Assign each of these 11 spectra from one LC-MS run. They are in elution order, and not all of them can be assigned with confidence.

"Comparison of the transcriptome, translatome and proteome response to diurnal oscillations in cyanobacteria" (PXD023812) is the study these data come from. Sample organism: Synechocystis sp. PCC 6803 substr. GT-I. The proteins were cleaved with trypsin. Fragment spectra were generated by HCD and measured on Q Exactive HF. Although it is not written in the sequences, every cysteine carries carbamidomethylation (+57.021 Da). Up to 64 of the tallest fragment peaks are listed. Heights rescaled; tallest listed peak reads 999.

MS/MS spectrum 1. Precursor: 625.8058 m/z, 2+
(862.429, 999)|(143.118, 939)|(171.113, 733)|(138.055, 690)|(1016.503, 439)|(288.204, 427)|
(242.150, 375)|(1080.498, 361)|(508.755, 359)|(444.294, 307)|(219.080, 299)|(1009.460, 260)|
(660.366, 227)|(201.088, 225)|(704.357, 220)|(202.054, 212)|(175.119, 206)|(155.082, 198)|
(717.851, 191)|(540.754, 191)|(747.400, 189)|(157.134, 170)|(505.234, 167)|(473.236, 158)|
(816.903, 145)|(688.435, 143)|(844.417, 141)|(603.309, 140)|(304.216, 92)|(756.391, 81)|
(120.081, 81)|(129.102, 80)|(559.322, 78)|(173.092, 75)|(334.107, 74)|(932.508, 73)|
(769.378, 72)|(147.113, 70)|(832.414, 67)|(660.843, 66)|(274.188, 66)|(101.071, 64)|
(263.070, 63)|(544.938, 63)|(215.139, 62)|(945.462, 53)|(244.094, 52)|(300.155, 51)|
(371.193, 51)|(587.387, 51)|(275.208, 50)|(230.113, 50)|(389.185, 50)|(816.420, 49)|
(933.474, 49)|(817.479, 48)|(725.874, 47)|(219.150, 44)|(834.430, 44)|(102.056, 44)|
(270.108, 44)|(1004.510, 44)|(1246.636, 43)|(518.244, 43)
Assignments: 175.119 = y1, 274.188 = y2, 444.294 = y4, 559.322 = y5, 660.366 = y6, 747.400 = y7, 862.429 = y8, 1009.460 = y9, 505.234 = y9^2, 1080.498 = y10, 540.754 = y10^2, 171.113 = b2, 242.150 = b3, 389.185 = b4, 844.417 = y8-H2O, 945.462 = y9-CH4SO, 473.236 = y9-CH4SO^2, 1016.503 = y10-CH4SO, 508.755 = y10-CH4SO^2, 143.118 = a2, 219.080 = AM[+15.9949] internal, 263.070 = M[+15.9949]S[+27.9949] internal, 334.107 = AM[+15.9949]S[+27.9949] internal
Proposed sequence: AVAM[+15.9949]S[+27.9949]STDGLVR
Chance of being right: 90%
Runners-up: -
Mods: oxidation on M4 and formylation on S5 | Theoretical neutral mass: 1249.5973 Da | Explained intensity: 60% | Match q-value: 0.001

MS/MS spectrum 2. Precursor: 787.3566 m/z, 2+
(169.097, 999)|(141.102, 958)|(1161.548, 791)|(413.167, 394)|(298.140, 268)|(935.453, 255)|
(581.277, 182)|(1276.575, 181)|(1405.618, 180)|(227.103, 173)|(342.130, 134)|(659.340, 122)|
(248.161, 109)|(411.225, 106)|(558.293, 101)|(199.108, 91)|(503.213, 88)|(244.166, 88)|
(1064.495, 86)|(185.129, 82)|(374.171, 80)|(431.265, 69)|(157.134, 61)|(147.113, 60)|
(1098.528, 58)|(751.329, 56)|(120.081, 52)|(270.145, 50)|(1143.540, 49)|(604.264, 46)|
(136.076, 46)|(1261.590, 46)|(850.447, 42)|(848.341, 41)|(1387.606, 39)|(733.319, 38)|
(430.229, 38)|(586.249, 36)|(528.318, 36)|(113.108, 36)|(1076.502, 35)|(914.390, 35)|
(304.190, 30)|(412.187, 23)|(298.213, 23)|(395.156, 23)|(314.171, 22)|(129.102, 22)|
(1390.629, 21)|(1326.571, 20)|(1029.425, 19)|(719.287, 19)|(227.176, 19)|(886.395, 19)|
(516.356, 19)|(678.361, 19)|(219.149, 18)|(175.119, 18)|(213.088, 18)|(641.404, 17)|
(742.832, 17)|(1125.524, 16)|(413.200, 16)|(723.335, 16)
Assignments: 147.113 = y1, 248.161 = y2, 411.225 = y3, 558.293 = y4, 659.340 = y5, 935.453 = y7, 1064.495 = y8, 1161.548 = y9, 581.277 = y9^2, 1276.575 = y10, 1405.618 = y11, 169.097 = b2, 298.140 = b3, 413.167 = b4, 129.102 = y1-H2O, 1143.540 = y9-H2O, 1387.606 = y11-H2O, 395.156 = b4-H2O, 141.102 = a2, 270.145 = a3, 199.108 = PE-CO internal, 213.088 = DP internal, 227.103 = PE internal, 342.130 = EDP internal, 374.171 = PEF internal, 412.187 = TFY internal, 503.213 = PEFE internal, 604.264 = PEFET internal, 751.329 = PEFETF internal, 120.081 = Imm-F, 136.076 = Imm-Y
Proposed sequence: [+26.0157]-AAEDPEFETFYTK
Chance of being right: 80%
Runners-up: another sequence or form (20%)

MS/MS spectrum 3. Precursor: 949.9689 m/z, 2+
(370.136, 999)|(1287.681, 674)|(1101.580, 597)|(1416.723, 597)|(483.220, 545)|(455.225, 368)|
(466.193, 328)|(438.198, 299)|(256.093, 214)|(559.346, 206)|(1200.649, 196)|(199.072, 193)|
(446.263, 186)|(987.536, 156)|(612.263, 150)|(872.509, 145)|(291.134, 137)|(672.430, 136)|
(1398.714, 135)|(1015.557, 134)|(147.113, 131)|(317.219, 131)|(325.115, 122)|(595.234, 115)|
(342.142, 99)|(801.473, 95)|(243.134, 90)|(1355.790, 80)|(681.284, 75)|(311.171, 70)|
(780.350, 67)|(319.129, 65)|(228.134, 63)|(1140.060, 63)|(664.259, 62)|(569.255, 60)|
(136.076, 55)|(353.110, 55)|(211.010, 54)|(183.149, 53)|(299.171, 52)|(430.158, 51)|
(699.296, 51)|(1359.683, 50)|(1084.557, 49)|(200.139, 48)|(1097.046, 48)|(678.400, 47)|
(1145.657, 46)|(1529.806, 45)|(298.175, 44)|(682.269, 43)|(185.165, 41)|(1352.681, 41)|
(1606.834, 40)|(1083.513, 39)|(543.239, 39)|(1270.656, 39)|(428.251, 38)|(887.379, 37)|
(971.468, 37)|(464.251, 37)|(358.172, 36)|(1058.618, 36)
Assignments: 147.113 = y1, 317.219 = y3, 446.263 = y4, 559.346 = y5, 672.430 = y6, 801.473 = y7, 872.509 = y8, 987.536 = y9, 1101.580 = y10, 1200.649 = y11, 1287.681 = y12, 1416.723 = y13, 1529.806 = y14, 199.072 = b2, 256.093 = b3, 370.136 = b4, 483.220 = b5, 612.263 = b6, 699.296 = b7, 428.251 = y4-H2O, 1084.557 = y10-NH3, 1270.656 = y12-NH3, 1398.714 = y13-H2O, 353.110 = b4-NH3, 466.193 = b5-NH3, 595.234 = b6-NH3, 681.284 = b7-H2O, 682.269 = b7-NH3, 780.350 = b8-H2O, 342.142 = a4, 455.225 = a5, 200.139 = NI-CO internal, 228.134 = NI internal, 243.134 = IE internal, 430.158 = NDAE internal
Proposed sequence: TN[-17.0265]GNIESVNDAEIIEGIK
Chance of being right: 70%
Runners-up: another sequence or form (30%)

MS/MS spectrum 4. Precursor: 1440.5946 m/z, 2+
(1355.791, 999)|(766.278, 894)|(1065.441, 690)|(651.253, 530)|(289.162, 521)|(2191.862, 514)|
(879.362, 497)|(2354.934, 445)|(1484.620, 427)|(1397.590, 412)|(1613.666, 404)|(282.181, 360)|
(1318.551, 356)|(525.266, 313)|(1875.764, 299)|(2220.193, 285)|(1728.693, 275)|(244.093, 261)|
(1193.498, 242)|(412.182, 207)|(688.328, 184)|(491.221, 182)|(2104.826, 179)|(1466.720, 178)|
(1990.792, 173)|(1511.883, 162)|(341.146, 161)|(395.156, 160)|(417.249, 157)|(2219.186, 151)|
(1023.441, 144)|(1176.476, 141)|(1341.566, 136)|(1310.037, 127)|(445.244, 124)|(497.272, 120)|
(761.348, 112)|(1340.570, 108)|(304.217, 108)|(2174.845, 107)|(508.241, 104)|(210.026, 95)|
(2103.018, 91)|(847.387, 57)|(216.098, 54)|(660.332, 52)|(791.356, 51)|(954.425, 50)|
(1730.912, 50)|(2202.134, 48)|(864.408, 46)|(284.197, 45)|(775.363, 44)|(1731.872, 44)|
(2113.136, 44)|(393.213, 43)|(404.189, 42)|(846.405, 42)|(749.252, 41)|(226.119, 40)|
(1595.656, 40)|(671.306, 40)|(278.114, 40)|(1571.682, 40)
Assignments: 289.162 = y2, 404.189 = y3, 491.221 = y4, 651.253 = y5, 766.278 = y6, 879.362 = y7, 1065.441 = y8, 1193.498 = y9, 1340.570 = y10, 1397.590 = y11, 1484.620 = y12, 1613.666 = y13, 1728.693 = y14, 1875.764 = y15, 1990.792 = y16, 2104.826 = y17, 2191.862 = y18, 2354.934 = y19, 1318.551 = y22^2, 244.093 = b2, 341.146 = b3, 412.182 = b4, 525.266 = b5, 688.328 = b6, 775.363 = b7, 749.252 = y6-NH3, 1176.476 = y9-NH3, 1595.656 = y13-H2O, 2174.845 = y18-NH3, 1310.037 = y22-NH3^2, 395.156 = b4-NH3, 508.241 = b5-NH3, 671.306 = b6-NH3, 216.098 = a2, 497.272 = a5, 660.332 = a6, 282.181 = PAL internal, 445.244 = PALY internal, 1341.566 = y10 M+1
Proposed sequence: NEPALYSNDFDESGFQWIDCSDNR picked at isotope +1
Chance of being right: 99%
Runners-up: -
Mods: only the fixed ones | Theoretical neutral mass: 2878.1777 Da | Explained intensity: 76% | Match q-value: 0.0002

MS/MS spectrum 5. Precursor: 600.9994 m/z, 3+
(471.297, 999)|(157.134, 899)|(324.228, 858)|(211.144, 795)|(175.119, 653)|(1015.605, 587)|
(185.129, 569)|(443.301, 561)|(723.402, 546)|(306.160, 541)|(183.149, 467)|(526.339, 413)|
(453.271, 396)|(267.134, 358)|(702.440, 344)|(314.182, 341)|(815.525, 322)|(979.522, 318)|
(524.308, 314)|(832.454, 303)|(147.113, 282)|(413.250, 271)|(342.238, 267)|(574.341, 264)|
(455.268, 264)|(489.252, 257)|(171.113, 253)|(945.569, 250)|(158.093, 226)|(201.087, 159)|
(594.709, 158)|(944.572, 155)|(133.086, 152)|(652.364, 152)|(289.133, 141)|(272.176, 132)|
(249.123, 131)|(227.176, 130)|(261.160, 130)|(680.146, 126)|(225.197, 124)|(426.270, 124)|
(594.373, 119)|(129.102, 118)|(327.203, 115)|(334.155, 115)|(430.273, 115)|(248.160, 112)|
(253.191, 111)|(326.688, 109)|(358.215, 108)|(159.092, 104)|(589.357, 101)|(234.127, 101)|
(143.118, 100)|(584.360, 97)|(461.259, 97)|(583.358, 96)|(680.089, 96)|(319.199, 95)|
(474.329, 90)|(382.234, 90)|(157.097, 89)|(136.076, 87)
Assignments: 147.113 = y1, 248.160 = y2, 319.199 = y3, 832.454 = y8, 979.522 = y9, 253.191 = b2, 382.234 = b3, 453.271 = b4, 524.308 = b5, 652.364 = b6, 723.402 = b7, 129.102 = y1-H2O, 471.297 = y5-H2O, 225.197 = a2
Proposed sequence: [+26.0157]-LLEAAQAVFSQQGIATK
Chance of being right: 90%
Runners-up: -
Mods: an acetaldehyde adduct on the N-terminus | Theoretical neutral mass: 1799.9781 Da | Explained intensity: 23% | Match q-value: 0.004

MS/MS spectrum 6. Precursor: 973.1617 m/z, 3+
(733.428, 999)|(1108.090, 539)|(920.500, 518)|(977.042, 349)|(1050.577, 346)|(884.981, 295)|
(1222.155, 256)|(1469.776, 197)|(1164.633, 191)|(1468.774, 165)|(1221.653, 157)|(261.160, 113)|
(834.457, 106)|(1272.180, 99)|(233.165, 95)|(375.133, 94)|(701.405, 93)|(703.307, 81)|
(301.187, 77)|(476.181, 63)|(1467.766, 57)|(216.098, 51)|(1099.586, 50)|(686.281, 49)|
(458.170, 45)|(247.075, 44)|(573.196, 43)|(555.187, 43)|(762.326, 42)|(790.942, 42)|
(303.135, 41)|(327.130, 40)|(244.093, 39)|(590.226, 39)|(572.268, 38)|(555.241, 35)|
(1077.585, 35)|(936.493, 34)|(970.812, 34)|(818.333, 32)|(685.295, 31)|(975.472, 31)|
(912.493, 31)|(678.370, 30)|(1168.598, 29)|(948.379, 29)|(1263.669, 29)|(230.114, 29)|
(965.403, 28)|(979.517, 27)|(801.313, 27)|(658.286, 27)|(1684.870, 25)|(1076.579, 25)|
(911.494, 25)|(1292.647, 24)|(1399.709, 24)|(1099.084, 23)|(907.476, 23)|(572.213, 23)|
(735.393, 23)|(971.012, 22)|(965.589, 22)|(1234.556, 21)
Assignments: 701.405 = y5, 733.428 = y13^2, 790.942 = y14^2, 834.457 = y15^2, 884.981 = y16^2, 920.500 = y17^2, 977.042 = y18^2, 1050.577 = y19^2, 1108.090 = y20^2, 1164.633 = y21^2, 1221.653 = y22^2, 1272.180 = y23^2, 247.075 = b2, 375.133 = b3, 476.181 = b4, 590.226 = b5, 703.307 = b6, 818.333 = b7, 965.403 = b8, 912.493 = y7-NH3, 1099.084 = y20-H2O^2, 1099.586 = y20-NH3^2, 1263.669 = y23-NH3^2, 458.170 = b4-H2O, 572.213 = b5-H2O, 573.196 = b5-NH3, 685.295 = b6-H2O, 686.281 = b6-NH3, 801.313 = b7-NH3, 948.379 = b8-NH3, 216.098 = TN internal, 230.114 = QT internal, 233.165 = FL-CO internal, 244.093 = N[+0.9840]Q internal, 261.160 = FL internal, 1222.155 = y22^2 M+1
Proposed sequence: MN[+0.9840]QTNLDFLATSDPALAAIIDRELQR
Chance of being right: 95%
Runners-up: -
Mods: deamidation on N2 | Theoretical neutral mass: 2916.4651 Da | Explained intensity: 81% | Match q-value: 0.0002

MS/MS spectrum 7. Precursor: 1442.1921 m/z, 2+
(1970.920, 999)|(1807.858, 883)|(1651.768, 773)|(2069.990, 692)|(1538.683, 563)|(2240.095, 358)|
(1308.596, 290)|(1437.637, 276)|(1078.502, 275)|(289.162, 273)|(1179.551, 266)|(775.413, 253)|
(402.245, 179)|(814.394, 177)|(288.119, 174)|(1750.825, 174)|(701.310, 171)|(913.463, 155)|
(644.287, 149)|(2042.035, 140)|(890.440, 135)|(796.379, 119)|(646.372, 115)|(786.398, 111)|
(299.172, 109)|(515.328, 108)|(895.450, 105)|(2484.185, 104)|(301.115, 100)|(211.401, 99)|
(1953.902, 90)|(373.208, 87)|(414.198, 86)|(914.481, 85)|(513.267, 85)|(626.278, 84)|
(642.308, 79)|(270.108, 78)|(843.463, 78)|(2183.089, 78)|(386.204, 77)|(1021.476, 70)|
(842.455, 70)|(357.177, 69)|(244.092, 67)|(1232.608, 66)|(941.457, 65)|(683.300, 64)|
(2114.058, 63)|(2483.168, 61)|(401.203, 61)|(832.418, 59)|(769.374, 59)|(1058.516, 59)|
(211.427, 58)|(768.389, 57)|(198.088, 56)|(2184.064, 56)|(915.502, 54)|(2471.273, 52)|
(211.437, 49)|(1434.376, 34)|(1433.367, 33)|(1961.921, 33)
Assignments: 289.162 = y2, 402.245 = y3, 515.328 = y4, 646.372 = y5, 775.413 = y6, 890.440 = y7, 1021.476 = y8, 1078.502 = y9, 1179.551 = y10, 1308.596 = y11, 1437.637 = y12, 1538.683 = y13, 1651.768 = y14, 1750.825 = y15, 1807.858 = y16, 1970.920 = y17, 2069.990 = y18, 2183.089 = y19, 2240.095 = y20, 2483.168 = y22, 288.119 = b3, 401.203 = b4, 644.287 = b6, 701.310 = b7, 814.394 = b8, 913.463 = b9, 1232.608 = b12, 1953.902 = y17-NH3, 270.108 = b3-H2O, 626.278 = b6-H2O, 683.300 = b7-H2O, 796.379 = b8-H2O, 895.450 = b9-H2O, 1058.516 = b10-H2O, 373.208 = a4, 786.398 = a8, 244.092 = N[+0.9840]Q internal, 299.172 = QGI internal, 301.115 = N[+0.9840]QG internal, 357.177 = LN[+0.9840]Q internal, 414.198 = LN[+0.9840]QG internal, 2484.185 = y22 M+1
Proposed sequence: ATDLN[+0.9840]QGIVYGVLTEETGMDEMLINR
Chance of being right: 75%
Runners-up: ATDLNQ[+0.9840]GIVYGVLTEETGMDEMLINR (20%)
These differ only in where the modification sits.

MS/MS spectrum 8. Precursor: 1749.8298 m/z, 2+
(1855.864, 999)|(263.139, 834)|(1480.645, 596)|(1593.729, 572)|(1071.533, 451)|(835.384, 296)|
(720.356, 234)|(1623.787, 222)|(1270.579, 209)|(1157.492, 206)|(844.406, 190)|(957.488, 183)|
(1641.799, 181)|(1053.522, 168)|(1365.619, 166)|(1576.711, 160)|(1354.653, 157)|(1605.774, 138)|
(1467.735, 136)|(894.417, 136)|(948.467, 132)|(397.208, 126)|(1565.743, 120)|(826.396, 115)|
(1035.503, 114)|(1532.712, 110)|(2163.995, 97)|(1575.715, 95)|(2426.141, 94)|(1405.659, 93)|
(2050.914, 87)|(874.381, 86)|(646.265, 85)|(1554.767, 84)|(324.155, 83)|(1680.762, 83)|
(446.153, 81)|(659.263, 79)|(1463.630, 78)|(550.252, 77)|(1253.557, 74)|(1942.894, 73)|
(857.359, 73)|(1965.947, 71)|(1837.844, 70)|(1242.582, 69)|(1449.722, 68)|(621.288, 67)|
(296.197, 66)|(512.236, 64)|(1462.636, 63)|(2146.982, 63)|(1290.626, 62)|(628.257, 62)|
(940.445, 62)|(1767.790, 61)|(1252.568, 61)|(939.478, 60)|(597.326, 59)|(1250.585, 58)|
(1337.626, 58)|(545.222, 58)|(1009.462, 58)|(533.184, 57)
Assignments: 263.139 = y2, 1532.712 = y14, 1855.864 = y17, 1942.894 = y18, 2426.141 = y23, 844.406 = b9, 957.488 = b10, 1071.533 = b11, 1354.653 = b14, 1467.735 = b15, 1554.767 = b16, 1641.799 = b17, 1837.844 = y17-H2O, 296.197 = b3-H2O, 597.326 = b6-H2O, 826.396 = b9-H2O, 939.478 = b10-H2O, 1053.522 = b11-H2O, 1337.626 = b14-NH3, 1449.722 = b15-H2O, 1623.787 = b17-H2O, 324.155 = PPE internal, 397.208 = PGEL internal, 446.153 = NTDD internal, 512.236 = PEAVD internal, 550.252 = PPEPE internal, 621.288 = PPEPEA internal
Proposed sequence: ISLVDSGN[+0.9840]GINPGELSSPPEPEAVDLSNTDDIPF picked at isotope +2
Chance of being right: 90%
Runners-up: -
Mods: deamidation on N8 | Theoretical neutral mass: 3495.6417 Da | Explained intensity: 50%

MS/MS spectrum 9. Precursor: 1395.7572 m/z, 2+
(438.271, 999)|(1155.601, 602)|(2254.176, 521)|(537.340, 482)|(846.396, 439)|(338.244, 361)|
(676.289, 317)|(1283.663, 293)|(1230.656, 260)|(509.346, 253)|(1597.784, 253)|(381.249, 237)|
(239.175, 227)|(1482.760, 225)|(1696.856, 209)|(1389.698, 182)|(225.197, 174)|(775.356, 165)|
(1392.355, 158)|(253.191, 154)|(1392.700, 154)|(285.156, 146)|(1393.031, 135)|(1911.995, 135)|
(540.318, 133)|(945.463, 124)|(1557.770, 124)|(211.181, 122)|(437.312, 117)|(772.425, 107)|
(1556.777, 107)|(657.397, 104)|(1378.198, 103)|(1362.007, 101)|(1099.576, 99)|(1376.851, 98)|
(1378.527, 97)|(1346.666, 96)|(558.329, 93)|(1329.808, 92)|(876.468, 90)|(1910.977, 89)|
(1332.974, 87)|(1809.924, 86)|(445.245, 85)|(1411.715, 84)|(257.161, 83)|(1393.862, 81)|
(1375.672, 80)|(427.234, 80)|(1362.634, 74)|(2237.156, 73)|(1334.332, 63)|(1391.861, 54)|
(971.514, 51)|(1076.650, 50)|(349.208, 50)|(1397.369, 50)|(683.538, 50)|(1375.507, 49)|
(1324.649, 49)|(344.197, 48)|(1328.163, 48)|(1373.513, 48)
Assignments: 676.289 = y6, 775.356 = y7, 846.396 = y8, 945.463 = y9, 1155.601 = y11, 1283.663 = y13, 1411.715 = y14, 1482.760 = y15, 1597.784 = y16, 1696.856 = y17, 1809.924 = y18, 1910.977 = y19, 2254.176 = y22, 253.191 = b2, 381.249 = b3, 438.271 = b4, 537.340 = b5, 2237.156 = y22-NH3, 1076.650 = b10-H2O, 225.197 = a2, 509.346 = a5, 285.156 = QGV internal, 344.197 = PVF internal, 445.245 = PVFT internal, 558.329 = PVFTI internal, 657.397 = PVFTIV internal, 1911.995 = y19 M+1
Proposed sequence: [+26.0157]-ILQGVPVFTIVDAQGAPLVAVGNDNEK
Chance of being right: 90%
Runners-up: -
Mods: an acetaldehyde adduct on the N-terminus | Theoretical neutral mass: 2789.4963 Da | Explained intensity: 62% | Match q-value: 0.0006

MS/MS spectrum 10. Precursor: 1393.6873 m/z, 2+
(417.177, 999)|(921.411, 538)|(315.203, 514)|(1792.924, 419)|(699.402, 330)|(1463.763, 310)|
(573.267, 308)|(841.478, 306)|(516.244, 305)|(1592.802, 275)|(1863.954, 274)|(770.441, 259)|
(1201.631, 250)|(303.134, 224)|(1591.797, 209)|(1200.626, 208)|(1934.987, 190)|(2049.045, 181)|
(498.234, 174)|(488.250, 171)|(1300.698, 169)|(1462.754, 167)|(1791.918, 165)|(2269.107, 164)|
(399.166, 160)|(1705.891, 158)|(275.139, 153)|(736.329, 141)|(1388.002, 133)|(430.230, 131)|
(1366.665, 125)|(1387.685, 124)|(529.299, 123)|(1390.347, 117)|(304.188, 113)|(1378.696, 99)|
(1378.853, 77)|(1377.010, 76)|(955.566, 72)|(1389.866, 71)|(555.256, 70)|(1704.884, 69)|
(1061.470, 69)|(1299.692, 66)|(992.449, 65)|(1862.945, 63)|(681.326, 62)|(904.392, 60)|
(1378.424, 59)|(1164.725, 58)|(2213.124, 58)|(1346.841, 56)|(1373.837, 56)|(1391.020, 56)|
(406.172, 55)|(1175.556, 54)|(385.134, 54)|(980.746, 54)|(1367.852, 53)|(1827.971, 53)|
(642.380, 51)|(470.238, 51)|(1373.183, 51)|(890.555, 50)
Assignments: 1792.924 = y16, 1863.954 = y17, 921.411 = b8, 992.449 = b9, 1592.802 = b14, 1175.556 = y11-NH3, 904.392 = b8-NH3
Proposed sequence: NALFCLDSAWKSAKEGSQGSHVYTK picked at isotope +2
Chance of being right: 25%
Runners-up: another sequence or form (75%)

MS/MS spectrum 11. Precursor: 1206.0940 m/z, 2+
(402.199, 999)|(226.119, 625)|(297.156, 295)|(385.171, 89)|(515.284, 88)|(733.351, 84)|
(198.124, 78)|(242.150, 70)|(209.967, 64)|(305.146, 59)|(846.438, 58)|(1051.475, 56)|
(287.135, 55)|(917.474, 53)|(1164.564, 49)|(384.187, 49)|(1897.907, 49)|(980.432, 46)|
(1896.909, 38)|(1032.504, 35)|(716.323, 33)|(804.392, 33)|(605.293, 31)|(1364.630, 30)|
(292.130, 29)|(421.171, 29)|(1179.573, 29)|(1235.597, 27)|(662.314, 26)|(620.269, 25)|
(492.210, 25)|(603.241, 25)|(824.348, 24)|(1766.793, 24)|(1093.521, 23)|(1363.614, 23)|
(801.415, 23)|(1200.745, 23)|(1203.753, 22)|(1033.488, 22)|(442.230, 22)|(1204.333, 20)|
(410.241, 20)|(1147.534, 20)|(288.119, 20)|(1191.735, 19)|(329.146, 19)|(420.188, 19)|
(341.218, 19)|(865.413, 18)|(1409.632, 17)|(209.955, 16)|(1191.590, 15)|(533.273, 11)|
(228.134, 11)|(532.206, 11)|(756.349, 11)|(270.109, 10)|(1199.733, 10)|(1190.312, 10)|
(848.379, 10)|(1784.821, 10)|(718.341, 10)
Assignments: 305.146 = y3, 402.199 = y4, 515.284 = y5, 242.150 = b2, 533.273 = b4, 662.314 = b5, 733.351 = b6, 846.438 = b7, 917.474 = b8, 1032.504 = b9, 1179.573 = b10, 1409.632 = b12, 1896.909 = b16, 287.135 = y3-H2O, 288.119 = y3-NH3, 384.187 = y4-H2O, 385.171 = y4-NH3, 716.323 = b6-NH3, 1766.793 = b15-NH3, 198.124 = PQ-CO internal, 226.119 = PQ internal, 228.134 = LN internal, 292.130 = QY internal, 297.156 = PQA internal, 329.146 = QEA internal, 341.218 = LNL internal, 410.241 = LPQA internal, 420.188 = QYQ internal, 421.171 = YQE internal, 442.230 = QEAL internal, 492.210 = YQEA internal, 1897.907 = b16 M+1
Proposed sequence: IQYQEALADFDS[+27.9949]FLNLLPQAS
Chance of being right: 85%
Runners-up: another sequence or form (15%)
Mods: formylation on S12 | Theoretical neutral mass: 2410.1693 Da | Explained intensity: 81% | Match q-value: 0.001